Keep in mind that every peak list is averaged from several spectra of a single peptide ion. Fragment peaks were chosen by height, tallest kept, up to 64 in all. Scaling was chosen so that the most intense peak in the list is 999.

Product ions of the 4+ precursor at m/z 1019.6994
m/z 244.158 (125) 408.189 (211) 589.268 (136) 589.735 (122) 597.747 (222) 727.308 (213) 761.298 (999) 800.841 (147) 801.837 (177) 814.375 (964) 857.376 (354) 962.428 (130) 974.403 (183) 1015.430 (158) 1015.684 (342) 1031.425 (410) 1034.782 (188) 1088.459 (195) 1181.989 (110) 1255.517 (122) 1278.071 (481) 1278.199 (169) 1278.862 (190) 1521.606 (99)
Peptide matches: {"ATHVC(+57.02)LDC(+57.02)GYIYFLPKPFDEQPDDYGC(+57.02)PQC(+57.02)NAPK": "90%"}
Calculated mass: 4074.7685 Da
Peak annotations:
* 244.16 = y2
* 589.27 = y5
* 597.75 = y10++
* 727.31 = b12++
* 761.30 = y13++
* 800.84 = b13++
* 814.38 = y7
* 857.38 = b14++
* 974.40 = y8
* 1015.43 = p-NH3++++
* 1015.68 = p-NH3++++ iso1
* 1031.43 = y9
* 1034.78 = b26+++
* 1181.99 = y20++
* 1278.07 = b21++
* 1278.20 = b32+++
* 1521.61 = y13

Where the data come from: Species sampled: Zea mays. Dissociation method: CID.